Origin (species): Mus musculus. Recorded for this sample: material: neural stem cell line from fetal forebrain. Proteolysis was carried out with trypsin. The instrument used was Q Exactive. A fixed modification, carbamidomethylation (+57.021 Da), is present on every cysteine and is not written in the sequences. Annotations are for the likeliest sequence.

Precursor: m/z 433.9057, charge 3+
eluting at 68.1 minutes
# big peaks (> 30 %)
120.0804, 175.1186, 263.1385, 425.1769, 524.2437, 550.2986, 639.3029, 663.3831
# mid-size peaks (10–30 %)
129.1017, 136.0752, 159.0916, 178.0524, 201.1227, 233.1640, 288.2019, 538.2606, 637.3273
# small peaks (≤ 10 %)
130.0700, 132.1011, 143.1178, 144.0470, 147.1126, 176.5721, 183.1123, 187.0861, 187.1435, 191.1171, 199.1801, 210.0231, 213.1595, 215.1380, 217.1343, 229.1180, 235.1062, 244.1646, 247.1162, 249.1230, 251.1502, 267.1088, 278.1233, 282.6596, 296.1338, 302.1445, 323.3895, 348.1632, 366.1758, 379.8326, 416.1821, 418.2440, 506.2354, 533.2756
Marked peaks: y1 +R 175.1186 | y2 +I 288.2019 | y4 +DF 550.2986 | y5 +L 663.3831 | b3 +SAH 296.1338 | b4 +E 425.1769 | b5 +V 524.2437 | b6 +I 637.3273 | y3-NH3 418.2440 | y4-NH3 533.2756 | b3-H2O 278.1233 | b5-H2O 506.2354 | internal-EV-CO 201.1227 | internal-VI 213.1595 | internal-EV 229.1180 | internal-HE 267.1088 | internal-HEV-H2O 348.1632 | internal-HEV 366.1758 | imm. F 120.0804
Hits: {"SAHEVILDFIR": "very strong, 99%"}
Elemental formula: C59H94N16O17
Precursor mass error: -2.3 ppm
Backbone bonds with an ion: 7 of 10
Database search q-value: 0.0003
Species: Mus musculus